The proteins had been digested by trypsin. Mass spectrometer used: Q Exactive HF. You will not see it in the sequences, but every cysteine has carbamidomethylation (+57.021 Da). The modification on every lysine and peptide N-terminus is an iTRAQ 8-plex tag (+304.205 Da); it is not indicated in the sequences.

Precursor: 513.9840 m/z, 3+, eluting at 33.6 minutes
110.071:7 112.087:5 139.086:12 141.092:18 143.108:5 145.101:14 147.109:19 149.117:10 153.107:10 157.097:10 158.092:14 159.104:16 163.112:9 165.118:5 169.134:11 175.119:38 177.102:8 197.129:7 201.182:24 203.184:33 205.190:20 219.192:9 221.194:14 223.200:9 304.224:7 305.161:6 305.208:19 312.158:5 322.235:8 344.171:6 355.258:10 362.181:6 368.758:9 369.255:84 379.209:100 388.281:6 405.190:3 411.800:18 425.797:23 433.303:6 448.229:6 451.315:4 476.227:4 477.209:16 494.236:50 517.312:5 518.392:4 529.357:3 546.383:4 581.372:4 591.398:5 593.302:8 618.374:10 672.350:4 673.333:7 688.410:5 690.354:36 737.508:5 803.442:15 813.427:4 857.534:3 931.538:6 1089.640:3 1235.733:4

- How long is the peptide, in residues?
  Number of residues: 8.

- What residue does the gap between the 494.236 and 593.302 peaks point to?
  The gap is 99.066, which matches valine (V), residue mass 99.068.

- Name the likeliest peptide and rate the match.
  KLPVN[Deamidated]GFR
Estimated probability: 99%

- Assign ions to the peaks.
  175.119: y1
379.209: y3
494.236: y4
593.302: y5
690.354: y6
803.442: y7
737.508: b1
369.255: b1++
425.797: b2++
581.372: b5++
158.092: y1-NH3
305.161: y2-NH3
362.181: y3-NH3
476.227: y4-H2O
477.209: y4-NH3
673.333: y6-NH3
169.134: int. PV-CO
197.129: int. PV
112.087: immonium R-NH3

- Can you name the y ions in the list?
  y1, y3, y4, y5, y6 and y7.

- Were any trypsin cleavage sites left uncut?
  The peptide has 1, after K1.

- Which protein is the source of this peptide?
  DNA topoisomerase 2 (TOP2B, A0A452FGT2), residues 271 to 278; the same sequence is also encoded elsewhere (other genes: 10).